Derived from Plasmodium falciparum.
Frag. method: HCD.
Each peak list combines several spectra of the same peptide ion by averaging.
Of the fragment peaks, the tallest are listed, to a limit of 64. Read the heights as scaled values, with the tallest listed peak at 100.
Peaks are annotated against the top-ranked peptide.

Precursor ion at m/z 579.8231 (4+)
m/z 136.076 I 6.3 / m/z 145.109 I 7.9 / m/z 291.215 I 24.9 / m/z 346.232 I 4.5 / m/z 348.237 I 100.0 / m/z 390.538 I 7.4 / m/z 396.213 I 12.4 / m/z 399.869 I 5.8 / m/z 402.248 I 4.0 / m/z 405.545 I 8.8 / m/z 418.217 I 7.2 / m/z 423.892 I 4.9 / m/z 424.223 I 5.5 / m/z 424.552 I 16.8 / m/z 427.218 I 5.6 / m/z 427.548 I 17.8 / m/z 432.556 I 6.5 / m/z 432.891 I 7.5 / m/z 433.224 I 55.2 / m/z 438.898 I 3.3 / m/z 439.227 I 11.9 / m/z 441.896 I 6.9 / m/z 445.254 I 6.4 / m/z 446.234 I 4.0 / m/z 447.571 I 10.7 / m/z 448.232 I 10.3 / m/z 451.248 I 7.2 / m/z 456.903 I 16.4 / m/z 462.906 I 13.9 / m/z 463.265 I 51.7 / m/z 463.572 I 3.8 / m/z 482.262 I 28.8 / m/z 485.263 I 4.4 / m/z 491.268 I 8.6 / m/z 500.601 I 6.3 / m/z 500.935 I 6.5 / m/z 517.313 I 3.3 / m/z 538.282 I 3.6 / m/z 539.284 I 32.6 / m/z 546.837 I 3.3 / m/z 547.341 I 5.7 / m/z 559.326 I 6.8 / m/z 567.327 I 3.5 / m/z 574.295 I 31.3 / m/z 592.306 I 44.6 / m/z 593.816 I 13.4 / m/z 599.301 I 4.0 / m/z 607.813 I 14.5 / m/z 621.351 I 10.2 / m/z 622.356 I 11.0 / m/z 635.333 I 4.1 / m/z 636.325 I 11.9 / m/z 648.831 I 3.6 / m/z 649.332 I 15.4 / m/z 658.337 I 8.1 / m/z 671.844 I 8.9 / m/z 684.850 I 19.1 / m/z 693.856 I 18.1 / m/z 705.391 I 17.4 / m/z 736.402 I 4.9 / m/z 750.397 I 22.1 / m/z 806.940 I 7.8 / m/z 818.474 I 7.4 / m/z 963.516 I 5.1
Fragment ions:
291.215 y1
348.237 y2
963.516 b6
482.262 b6^2
539.284 b7^2
607.813 b8^2
405.545 b8^3
658.337 b9^2
439.227 b9^3
693.856 b10^2
462.906 b10^3
750.397 b11^2
500.601 b11^3
806.940 b12^2
445.254 y3-NH3
574.295 y4-NH3
599.301 b8-NH3^2
649.332 b9-H2O^2
684.850 b10-H2O^2
145.109 whole tag
500.935 b11^3+i
Match: [+144.1021]-K[+144.1021]ITC[+57.0215]GDNHTAILLENGK[+144.1021] - 0.99
PTMs: an iTRAQ 4-plex tag on the N-terminus, an iTRAQ 4-plex tag on K1, carbamidomethylation on C4 and an iTRAQ 4-plex tag on K17; Elemental formula: C91[13C]9H170N27[15N]3O30S; Calculated monoisotopic mass: 2315.2633 Da; Explained intensity: 46%; Bond coverage: 9 of 16; Residues the ladder does not order: K1-D6, L13-N15